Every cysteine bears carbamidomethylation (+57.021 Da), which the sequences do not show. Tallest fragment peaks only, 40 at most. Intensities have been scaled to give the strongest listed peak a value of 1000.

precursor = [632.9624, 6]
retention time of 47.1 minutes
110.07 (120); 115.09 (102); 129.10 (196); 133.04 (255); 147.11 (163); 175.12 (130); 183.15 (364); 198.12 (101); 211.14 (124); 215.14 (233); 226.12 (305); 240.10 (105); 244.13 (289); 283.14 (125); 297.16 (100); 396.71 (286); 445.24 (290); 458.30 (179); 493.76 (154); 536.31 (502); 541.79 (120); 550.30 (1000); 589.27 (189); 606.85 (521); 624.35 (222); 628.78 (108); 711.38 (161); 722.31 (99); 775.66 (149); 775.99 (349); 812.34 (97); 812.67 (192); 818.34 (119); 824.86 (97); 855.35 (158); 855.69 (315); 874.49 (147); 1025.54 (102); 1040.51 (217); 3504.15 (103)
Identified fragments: 550.30 [b10^2+], 606.85 [b11^2+], 183.15 [int. PL-CO], 775.99 [y18^3+ isotope], 226.12 [b2], 445.24 [b8^2+], 396.71 [b7^2+], 133.04 [Imm-C(cam)], 215.14 [int. TL], 129.10 [y1-H2O], 458.30 [y4], 147.11 [y1], 493.76 [b9^2+], 775.66 [y18^3+], 283.14 [b3], 211.14 [int. PL], 110.07 [Imm-H], 541.79 [b10-NH3^2+], 818.34 [y19^3+], 198.12 [a2], 722.31 [y17^3+], 824.86 [y13^2+]
Peptide call: PQGPQQRPPLLQQCCNELHQEEPLCVCPTLK and a calcium ion in place of two protons (+37.947 Da), position not fixed by the fragments (toss-up)
Precursor neutral mass: 3791.731 Da

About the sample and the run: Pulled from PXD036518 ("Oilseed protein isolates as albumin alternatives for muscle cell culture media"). Conditions of this sample: organism: Brassica napus; material: rapeseed protein isolate; extract: alkaline extraction, acid precipitation, soluble at pH 7.2, ultrafiltration 3 kDa. The digestion used trypsin. Instrument used: Orbitrap Exploris 480. Fragmentation used: HCD.